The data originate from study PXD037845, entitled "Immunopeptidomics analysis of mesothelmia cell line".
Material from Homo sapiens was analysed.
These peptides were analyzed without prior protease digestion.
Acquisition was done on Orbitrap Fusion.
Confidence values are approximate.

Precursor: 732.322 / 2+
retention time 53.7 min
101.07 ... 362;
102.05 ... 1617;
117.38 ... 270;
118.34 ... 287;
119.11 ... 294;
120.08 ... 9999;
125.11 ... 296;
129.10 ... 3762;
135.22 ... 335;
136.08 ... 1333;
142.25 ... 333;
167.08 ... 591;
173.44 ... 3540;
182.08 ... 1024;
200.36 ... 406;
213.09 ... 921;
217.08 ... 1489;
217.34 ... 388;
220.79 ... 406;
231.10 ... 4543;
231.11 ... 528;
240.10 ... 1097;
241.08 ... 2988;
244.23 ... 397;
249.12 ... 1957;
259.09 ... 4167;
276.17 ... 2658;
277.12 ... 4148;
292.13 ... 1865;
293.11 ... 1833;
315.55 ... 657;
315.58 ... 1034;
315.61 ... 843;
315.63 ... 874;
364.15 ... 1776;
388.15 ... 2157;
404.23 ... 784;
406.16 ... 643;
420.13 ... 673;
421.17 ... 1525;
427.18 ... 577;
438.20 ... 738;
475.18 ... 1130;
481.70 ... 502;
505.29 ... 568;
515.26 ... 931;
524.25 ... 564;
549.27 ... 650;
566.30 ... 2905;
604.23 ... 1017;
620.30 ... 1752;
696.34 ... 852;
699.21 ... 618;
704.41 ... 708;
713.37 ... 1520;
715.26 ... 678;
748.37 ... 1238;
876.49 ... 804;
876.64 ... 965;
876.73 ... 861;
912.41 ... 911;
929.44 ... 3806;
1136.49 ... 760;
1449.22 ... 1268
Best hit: EEFESEFKQQY
Confidence in the match: very strong, 99%
Chemical formula: C66H90N14O24
Matched intensity: 66%
Backbone bonds with an ion: 7 of 10
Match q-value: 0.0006
Taxon: Homo sapiens
Neutral mass: 1462.629 Da
Assigned peaks: {"182.08": "y1", "438.20": "y3", "566.30": "y4", "713.37": "y5", "929.44": "y7", "259.09": "b2", "406.16": "b3", "292.13": "y2-H2O", "293.11": "y2-NH3", "421.17": "y3-NH3", "549.27": "y4-NH3", "696.34": "y5-NH3", "912.41": "y7-NH3", "241.08": "b2-H2O", "388.15": "b3-H2O", "604.23": "b5-H2O", "1136.49": "b9-H2O", "102.05": "a1", "231.10": "a2", "217.08": "int ES", "249.12": "int EF-CO", "276.17": "int FK", "277.12": "int EF", "364.15": "int FES", "404.23": "int FKQ", "101.07": "imm. Q", "120.08": "imm. F", "136.08": "imm. Y"}